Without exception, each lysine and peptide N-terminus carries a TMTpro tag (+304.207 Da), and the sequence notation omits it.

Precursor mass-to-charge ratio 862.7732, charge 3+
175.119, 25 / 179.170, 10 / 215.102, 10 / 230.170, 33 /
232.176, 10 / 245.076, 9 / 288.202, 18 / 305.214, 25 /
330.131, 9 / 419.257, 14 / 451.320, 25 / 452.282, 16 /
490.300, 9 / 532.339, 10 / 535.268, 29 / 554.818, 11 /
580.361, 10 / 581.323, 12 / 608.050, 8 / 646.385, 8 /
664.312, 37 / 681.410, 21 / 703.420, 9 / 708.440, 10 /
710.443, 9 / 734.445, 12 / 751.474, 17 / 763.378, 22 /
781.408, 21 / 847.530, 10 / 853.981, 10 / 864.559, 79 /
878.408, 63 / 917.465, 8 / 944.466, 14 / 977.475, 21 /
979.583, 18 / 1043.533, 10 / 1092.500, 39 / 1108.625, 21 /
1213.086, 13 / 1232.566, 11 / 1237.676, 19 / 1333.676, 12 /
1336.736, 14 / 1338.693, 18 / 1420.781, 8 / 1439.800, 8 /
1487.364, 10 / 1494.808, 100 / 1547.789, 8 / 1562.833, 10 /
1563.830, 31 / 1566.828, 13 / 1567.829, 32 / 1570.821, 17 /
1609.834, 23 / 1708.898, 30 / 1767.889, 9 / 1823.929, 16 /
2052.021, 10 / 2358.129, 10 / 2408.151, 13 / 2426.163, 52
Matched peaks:
175.12,y1
215.10,int VD
245.08,int DE
305.21,cleaved tag
330.13,int DVD
490.30,y6²⁺
535.27,b2
554.82,y7²⁺
664.31,b3
734.45,y4-NH3
751.47,y4
763.38,b4
847.53,y5-NH3
864.56,y5
878.41,b5
977.48,b6
979.58,y6
1092.50,b7
1108.63,y7
1232.57,b9-H2O
1237.68,y8
1336.74,y9
1494.81,y11
1609.83,y12
1708.90,y13
1823.93,y14
Putative peptide: DDEVDVDGTVEEDLGKSR
Confidence: very high
Also possible: none
Modifications: only the fixed ones; Elemental formula: C95[13C]14H178N24[15N]4O43; Precursor mass error: +0.9 ppm; Share of listed intensity explained: 55%; From protein: Endoplasmin (Hsp90b1, P08113); Location: 22-39; Organism: Mus musculus; Residues the ladder does not order: D1-D2, G8-T9, G15-S17

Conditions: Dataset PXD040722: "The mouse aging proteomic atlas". Derived from Mus musculus. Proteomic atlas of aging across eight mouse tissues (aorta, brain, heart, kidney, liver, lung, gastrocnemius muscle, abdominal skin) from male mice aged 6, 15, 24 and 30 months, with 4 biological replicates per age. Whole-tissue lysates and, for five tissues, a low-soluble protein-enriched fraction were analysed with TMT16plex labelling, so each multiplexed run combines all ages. Conditions of this sample: strain: C57BL/6J; genotype: wild type; mixed in run: ages 6, 15, 24 and 30 months. Digest: trypsin. The instrument used was Orbitrap Fusion Lumos.